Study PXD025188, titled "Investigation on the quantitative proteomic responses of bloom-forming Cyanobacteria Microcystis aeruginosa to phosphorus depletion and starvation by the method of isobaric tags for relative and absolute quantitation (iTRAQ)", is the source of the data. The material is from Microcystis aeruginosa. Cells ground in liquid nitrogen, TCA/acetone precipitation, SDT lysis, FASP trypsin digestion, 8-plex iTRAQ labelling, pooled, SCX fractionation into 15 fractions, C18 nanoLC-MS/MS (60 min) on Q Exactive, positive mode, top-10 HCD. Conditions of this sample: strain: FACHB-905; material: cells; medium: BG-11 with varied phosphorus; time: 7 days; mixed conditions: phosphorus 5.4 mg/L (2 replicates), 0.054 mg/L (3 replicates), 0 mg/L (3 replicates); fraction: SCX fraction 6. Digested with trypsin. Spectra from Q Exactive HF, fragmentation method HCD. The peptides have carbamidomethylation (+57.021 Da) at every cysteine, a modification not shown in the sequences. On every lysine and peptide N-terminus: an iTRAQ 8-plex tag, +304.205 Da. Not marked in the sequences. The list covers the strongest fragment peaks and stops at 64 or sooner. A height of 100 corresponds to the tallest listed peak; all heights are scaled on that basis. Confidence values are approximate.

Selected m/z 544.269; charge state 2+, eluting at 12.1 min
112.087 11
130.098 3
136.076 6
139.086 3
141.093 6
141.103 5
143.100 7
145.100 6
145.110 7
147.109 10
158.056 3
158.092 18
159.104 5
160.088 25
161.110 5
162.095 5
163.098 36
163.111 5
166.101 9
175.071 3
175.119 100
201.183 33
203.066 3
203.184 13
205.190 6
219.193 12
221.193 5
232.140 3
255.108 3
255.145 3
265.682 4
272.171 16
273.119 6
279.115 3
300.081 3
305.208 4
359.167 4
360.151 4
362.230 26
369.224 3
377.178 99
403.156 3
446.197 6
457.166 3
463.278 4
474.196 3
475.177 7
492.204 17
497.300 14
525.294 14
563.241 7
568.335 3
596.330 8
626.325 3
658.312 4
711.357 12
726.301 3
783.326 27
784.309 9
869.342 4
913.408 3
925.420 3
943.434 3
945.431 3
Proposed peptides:
1) GYAN[Deamidated]SDR [98%]
Modified residues: deamidation on N4
Chemical formula: C38[13C]7H70N13[15N]O17
Calculated monoisotopic mass: 1086.5249 Da
Share of listed intensity explained: 53%
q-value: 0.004
From protein: Phycobilisome rod linker polypeptide (cpcC1, B0JHB8)
Taxon: Microcystis aeruginosa
Precursor neutral mass: 1086.523 Da
Residues the ladder does not order: S5-D6
Peaks accounted for:
112.087 11 imm(R-NH3)
130.098 3 ?
136.076 6 imm(Y)
139.086 3 ?
141.093 6 ?
141.103 5 ?
143.100 7 ?
145.100 6 ?
145.110 7 ?
147.109 10 ?
158.056 3 ?
158.092 18 y_1-NH3
159.104 5 ?
160.088 25 ?
161.110 5 ?
162.095 5 ?
163.098 36 ?
163.111 5 ?
166.101 9 ?
175.071 3 int. N[Deamidated]S-CO
175.119 100 y_1
201.183 33 ?
203.066 3 int. N[Deamidated]S
203.184 13 ?
205.190 6 ?
219.193 12 ?
221.193 5 ?
232.140 3 ?
255.108 3 ?
255.145 3 ?
265.682 4 ?
272.171 16 ?
273.119 6 y_2-NH3
279.115 3 ?
300.081 3 ?
305.208 4 ?
359.167 4 y_3-H2O
360.151 4 y_3-NH3
362.230 26 b_1
369.224 3 ?
377.178 99 y_3
403.156 3 ?
446.197 6 ?
457.166 3 ?
463.278 4 ?
474.196 3 y_4-H2O
475.177 7 y_4-NH3
492.204 17 y_4
497.300 14 a_2
525.294 14 b_2
563.241 7 y_5
568.335 3 a_3
596.330 8 b_3
626.325 3 ?
658.312 4 ?
711.357 12 b_4
726.301 3 y_6
783.326 27 ?
784.309 9 ?
869.342 4 ?
913.408 3 b_6
925.420 3 ?
943.434 3 ?
945.431 3 ?